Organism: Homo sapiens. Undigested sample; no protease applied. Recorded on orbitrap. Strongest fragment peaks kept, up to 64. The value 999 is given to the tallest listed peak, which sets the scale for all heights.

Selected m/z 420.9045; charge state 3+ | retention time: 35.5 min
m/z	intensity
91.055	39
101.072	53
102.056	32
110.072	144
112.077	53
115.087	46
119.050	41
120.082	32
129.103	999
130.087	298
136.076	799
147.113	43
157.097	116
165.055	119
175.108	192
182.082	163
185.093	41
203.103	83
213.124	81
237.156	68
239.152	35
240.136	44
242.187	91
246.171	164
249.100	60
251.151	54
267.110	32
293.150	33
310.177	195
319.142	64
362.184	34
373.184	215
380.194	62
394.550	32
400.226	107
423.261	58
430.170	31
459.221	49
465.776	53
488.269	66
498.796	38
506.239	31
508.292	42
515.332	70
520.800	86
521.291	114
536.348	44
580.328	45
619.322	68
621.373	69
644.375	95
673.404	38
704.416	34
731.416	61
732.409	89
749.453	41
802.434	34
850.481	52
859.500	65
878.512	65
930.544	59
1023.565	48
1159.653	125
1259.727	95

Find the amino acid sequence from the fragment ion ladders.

Precursor m/z 420.9045 at 3+ works out to 1259.692 Da neutral mass.

y ladder, starting at 19.018 for water plus a proton, read from the C-terminus:
y1 182.082: +163.064 = Y
y2 310.177: +128.095 = K
y3 423.261: +113.084 = L/I
y4 536.348: +113.087 = L/I
y5 673.404: +137.056 = H
y7 930.544: +257.140 = a gap, perhaps E + K, or R + T
y9 1159.653: +229.109 = a gap, perhaps Q + T
Delta (MH+ - last y): 101.05 = T

What the steps support is T<229.109><257.140>HLLKY; they leave the rest open. Read L as L or I.

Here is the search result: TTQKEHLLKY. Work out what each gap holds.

229.109 Da is TQ, whose residues add up to 229.106.
257.140 Da is KE, whose residues add up to 257.138.
Whole peptide: calculated 1259.687 Da, measured 1259.692.

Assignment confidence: high, 99%
Identified fragments:
182.082  y1 +Y
310.177  y2 +K
423.261  y3 +L
536.348  y4 +L
673.404  y5 +H
930.544  y7 +KE
465.776  y7++
1159.653  y9 +TQ
580.328  y9++
203.103  b2 +TT
293.150  y2-NH3
520.800  y8-H2O++
521.291  y8-NH3++
185.093  b2-H2O
175.108  a2
362.184  EHL-H2O internal
380.194  EHL internal
508.292  KEHL internal
101.072  imm Q
102.056  imm E
110.072  imm H
136.076  imm Y